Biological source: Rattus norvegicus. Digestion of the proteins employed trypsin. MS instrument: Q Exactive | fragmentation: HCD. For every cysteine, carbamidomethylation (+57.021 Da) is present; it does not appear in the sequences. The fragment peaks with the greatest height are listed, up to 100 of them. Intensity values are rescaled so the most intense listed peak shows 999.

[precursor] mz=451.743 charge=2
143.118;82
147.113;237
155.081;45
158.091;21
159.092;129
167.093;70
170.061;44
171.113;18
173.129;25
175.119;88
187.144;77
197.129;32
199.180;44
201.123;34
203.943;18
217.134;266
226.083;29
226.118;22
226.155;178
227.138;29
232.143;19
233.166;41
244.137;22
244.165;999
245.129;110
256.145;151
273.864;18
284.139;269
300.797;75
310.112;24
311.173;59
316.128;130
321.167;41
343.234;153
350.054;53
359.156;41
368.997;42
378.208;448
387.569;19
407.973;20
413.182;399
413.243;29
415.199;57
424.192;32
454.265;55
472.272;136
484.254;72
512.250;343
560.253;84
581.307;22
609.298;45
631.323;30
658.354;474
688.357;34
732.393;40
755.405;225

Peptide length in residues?
7 residues long.

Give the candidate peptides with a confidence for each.
FPWEVPK 0.99

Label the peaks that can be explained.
[(147.113, "y1 +K"), (244.165, "y2 +P"), (343.234, "y3 +V"), (472.272, "y4 +E"), (658.354, "y5 +W"), (755.405, "y6 +P"), (378.208, "y6++"), (245.129, "b2 +FP"), (560.253, "b4 +WE"), (226.155, "y2-H2O"), (227.138, "y2-NH3"), (454.265, "y4-H2O"), (321.167, "y5-NH3++"), (217.134, "a2"), (197.129, "internal-VP"), (256.145, "internal-PW-CO"), (284.139, "internal-PW"), (316.128, "internal-WE"), (413.182, "internal-PWE"), (415.199, "internal-WEV"), (512.250, "internal-PWEV"), (609.298, "internal-PWEVP"), (159.092, "imm W")]

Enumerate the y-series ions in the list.
y1, y2, y3, y4, y5 and y6.